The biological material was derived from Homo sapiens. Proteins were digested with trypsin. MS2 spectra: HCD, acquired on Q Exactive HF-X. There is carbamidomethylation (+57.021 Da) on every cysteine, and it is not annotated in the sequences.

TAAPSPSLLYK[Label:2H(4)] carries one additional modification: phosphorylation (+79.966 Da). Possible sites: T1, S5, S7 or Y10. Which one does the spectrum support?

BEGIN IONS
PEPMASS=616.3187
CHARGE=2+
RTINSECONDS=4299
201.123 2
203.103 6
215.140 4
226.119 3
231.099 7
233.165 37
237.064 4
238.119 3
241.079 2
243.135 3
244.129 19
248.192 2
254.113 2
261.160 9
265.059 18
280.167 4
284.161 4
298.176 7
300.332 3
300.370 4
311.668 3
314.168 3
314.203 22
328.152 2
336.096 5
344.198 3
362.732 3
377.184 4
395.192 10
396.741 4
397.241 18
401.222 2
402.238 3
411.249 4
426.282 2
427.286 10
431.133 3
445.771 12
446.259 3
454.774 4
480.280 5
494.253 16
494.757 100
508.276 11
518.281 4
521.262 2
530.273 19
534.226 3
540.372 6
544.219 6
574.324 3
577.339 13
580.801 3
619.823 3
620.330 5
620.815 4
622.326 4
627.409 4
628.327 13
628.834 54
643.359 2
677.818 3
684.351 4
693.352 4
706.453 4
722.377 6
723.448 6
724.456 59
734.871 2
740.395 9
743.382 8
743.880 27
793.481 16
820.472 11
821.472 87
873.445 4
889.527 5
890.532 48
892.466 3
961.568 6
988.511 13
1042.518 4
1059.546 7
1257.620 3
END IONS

It is on S5, making the peptide TAAPS[Phospho]PSLLYK[Label:2H(4)]. Compatible with y6++ at 362.732, y5+ at 627.409 and y6+ at 724.456: S5. Not compatible: S7. The assignment to S5 agrees with b3+ at 244.129, y8++ at 494.757 and y9++ at 530.273, while the assignment to T1 does not. Checked against y2+ at 314.203, y3+ at 427.286 and y6+ at 724.456: S5 fits, no fit for Y10.

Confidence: 99%
Fragment matches: 314.20 (y2+) | 427.29 (y3+) | 540.37 (y4+) | 627.41 (y5+) | 724.46 (y6+) | 362.73 (y6++) | 988.51 (y8+) | 494.76 (y8++) | 1059.55 (y9+) | 530.27 (y9++) | 244.13 (b3+) | 706.45 (y6-H2O+) | 793.48 (y7-H3PO4+) | 873.45 (y7-H2O+) | 397.24 (y7-H3PO4++) | 890.53 (y8-H3PO4+) | 445.77 (y8-H3PO4++) | 961.57 (y9-H3PO4+) | 1042.52 (y9-NH3+) | 226.12 (b3-H2O+) | 201.12 (internal SL) | 237.06 (internal PS[Phospho]-CO) | 265.06 (internal PS[Phospho]) | 280.17 (internal PSL-H2O) | 298.18 (internal PSL) | 336.10 (internal APS[Phospho]) | 574.32 (internal PSLLY)